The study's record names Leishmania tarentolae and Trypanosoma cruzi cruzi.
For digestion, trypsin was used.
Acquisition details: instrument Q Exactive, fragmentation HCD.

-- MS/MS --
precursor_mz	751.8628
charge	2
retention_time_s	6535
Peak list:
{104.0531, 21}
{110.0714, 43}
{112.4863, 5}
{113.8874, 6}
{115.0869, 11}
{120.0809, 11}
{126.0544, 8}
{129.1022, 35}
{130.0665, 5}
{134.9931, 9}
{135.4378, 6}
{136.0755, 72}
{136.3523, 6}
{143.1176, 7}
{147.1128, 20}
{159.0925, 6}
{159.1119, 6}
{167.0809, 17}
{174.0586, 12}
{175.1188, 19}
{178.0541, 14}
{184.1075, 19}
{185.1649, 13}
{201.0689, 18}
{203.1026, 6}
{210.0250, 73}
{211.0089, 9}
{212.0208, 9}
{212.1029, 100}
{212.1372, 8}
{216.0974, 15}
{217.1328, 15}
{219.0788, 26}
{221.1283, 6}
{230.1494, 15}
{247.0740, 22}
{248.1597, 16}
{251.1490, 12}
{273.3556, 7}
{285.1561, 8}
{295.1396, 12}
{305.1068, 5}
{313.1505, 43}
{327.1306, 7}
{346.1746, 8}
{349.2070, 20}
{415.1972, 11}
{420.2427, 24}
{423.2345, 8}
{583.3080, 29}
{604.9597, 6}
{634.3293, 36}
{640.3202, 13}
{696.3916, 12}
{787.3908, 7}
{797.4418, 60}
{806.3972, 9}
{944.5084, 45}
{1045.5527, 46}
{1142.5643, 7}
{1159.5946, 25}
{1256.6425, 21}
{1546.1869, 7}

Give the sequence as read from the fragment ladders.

The precursor, m/z 751.8628 with charge state 2+, has neutral mass 1501.711 Da.

y ions read from the C-terminal end; the starting point is water plus a proton (19.018):
y1 147.1128: +128.0950 = K
y2 248.1597: +101.0469 = T
y3 349.2070: +101.0473 = T
y4 420.2427: +71.0357 = A
y5 583.3080: +163.0653 = Y
y6 696.3916: +113.0836 = L/I
y7 797.4418: +101.0502 = T
y8 944.5084: +147.0666 = F
y9 1045.5527: +101.0443 = T
y10 1159.5946: +114.0419 = N
y11 1256.6425: +97.0479 = P
Subtract the last y ion from the whole peptide (MH+): 246.08 = a gap that fits D + M (order open)

Sequence with mass gaps: [gap 246.08]PNTFTLYATTK. Leu and Ile weigh the same, so both are written L.

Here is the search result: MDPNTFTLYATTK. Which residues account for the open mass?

- MD: calculated 246.067, observed 246.08
Peptide mass: 1501.712 Da (calculated).

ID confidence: confident, 99%
Explained peaks: 212.1029 [int PN], 136.0755 [Y immonium], 797.4418 [y7], 1045.5527 [y9], 944.5084 [y8], 313.1505 [int PNT], 129.1022 [y1-H2O], 583.3080 [y5], 219.0788 [a2], 1159.5946 [y10], 420.2427 [y4], 247.0740 [b2], 104.0531 [M immonium], 1256.6425 [y11], 349.2070 [y3], 147.1128 [y1], 184.1075 [int PN-CO], 248.1597 [y2], 230.1494 [y2-H2O], 216.0974 [int NT], 295.1396 [int PNT-H2O], 696.3916 [y6], 120.0809 [F immonium], 327.1306 [int DPN], 1142.5643 [y10-NH3], 203.1026 [int TT]